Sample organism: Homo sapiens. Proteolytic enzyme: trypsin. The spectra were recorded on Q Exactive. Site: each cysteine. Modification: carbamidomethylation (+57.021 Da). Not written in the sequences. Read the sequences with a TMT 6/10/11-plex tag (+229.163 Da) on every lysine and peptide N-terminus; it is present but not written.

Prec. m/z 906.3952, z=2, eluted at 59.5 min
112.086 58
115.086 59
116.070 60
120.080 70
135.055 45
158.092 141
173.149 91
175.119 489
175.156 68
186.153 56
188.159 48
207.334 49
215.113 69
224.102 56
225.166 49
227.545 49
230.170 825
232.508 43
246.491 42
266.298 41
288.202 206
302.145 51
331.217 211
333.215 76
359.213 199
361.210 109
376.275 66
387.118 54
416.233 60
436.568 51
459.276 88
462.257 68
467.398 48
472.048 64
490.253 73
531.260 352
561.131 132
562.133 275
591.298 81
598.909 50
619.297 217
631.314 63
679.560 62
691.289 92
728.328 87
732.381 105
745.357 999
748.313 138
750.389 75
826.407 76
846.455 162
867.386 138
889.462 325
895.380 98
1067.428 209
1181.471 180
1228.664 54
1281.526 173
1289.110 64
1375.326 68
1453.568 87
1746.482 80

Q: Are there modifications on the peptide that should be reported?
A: No, nothing to report.

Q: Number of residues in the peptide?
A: Residues: 17.

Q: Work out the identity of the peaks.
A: y1 175.119, y7 631.314, y9 745.357, y14 1281.526, y16 1453.568, b1 359.213, b2 416.233, b3 531.260, b4 691.289, b5 748.313, b6 895.380, b8 1067.428, b10 1181.471, y1-NH3 158.092, y2-NH3 215.113, y3-NH3 302.145, y9-NH3 728.328, a1 331.217, a6 867.386, imm(R-NH3) 112.086, imm(F) 120.080, whole tag 230.170

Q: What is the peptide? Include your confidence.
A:
1. EGDCGFGDGGPSGASGR (confidence 99%)